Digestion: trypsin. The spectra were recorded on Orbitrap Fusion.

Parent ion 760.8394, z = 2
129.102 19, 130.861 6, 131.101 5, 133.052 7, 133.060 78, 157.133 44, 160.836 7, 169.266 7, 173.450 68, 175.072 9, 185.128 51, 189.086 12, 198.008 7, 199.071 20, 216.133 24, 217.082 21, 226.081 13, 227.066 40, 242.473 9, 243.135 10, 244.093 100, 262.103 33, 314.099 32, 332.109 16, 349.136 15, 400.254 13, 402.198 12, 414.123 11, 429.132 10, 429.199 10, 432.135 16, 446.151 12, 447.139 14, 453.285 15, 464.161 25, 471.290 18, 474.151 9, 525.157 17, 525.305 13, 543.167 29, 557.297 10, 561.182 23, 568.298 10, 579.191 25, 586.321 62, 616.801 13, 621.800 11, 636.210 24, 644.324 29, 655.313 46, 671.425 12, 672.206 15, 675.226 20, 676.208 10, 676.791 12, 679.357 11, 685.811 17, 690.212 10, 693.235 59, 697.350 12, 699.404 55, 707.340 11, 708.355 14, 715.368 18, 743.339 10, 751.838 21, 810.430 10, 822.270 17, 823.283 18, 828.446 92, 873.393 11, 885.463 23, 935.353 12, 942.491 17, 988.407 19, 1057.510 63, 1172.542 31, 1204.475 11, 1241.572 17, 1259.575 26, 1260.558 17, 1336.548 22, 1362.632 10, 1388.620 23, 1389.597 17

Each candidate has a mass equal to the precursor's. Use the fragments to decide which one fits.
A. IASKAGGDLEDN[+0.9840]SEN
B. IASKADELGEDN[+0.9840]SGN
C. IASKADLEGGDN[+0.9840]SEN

C fits best. Matches (b and y ions) = 14 for A, 13 for B and 22 for C.

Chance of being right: 0.99
Interpreted peaks:
y1: 133.060
y2: 262.103
y3: 349.136
y4: 464.161
y5: 579.191
y6: 636.210
y7: 693.235
y8: 822.270
y9: 935.353
y13: 1336.548
b2: 185.128
b4: 400.254
b5: 471.290
b6: 586.321
b7: 699.404
b8: 828.446
b9: 885.463
b10: 942.491
b11: 1057.510
b12: 1172.542
b13: 1259.575
b14: 1388.620
y2-H2O: 244.093
y3-NH3: 332.109
y4-H2O: 446.151
y4-NH3: 447.139
y5-H2O: 561.182
y7-H2O: 675.226
y7-NH3: 676.208
b5-H2O: 453.285
b8-H2O: 810.430
b13-H2O: 1241.572
b14-H2O^2: 685.811
a2: 157.133
precursor-H2O^2: 751.838
int SE-CO: 189.086
int SE-H2O: 199.071
int SK: 216.133
int SE: 217.082
int LE: 243.135
int SKAD: 402.198
int ADLE: 429.199